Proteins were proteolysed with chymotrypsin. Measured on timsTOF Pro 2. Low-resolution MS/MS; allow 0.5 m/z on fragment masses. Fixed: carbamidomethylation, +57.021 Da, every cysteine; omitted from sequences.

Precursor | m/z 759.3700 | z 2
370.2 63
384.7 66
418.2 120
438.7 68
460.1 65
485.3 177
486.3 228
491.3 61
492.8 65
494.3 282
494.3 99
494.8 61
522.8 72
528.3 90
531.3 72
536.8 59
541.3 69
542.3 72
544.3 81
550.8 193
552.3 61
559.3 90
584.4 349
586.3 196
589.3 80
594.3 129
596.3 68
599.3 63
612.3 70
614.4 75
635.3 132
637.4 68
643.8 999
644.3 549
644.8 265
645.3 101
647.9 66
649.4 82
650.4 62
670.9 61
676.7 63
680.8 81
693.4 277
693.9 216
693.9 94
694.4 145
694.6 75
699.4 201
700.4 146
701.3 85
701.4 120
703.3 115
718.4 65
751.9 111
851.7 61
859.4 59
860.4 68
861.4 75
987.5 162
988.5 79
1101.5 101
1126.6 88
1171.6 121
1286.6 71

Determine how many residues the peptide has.
Peptide length = 13 residues.

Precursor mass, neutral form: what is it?
It comes to 1516.725 Da, via (m/z − 1.00728) × 2.

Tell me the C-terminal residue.
Asparagine (N)

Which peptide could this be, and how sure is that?
1. TRQVVDCQLADVN 99%

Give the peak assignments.
y4 at 418.2, y5 at 531.3, b4 at 485.3, b5 at 584.4, b6 at 699.4, b7 at 859.4, b8 at 987.5, b8^2 at 494.3, b9^2 at 550.8, b10 at 1171.6, b10^2 at 586.3, b11 at 1286.6, b11^2 at 643.8, b12^2 at 693.4, b8+i at 988.5

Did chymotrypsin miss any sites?
Count: 1. Location: after L9.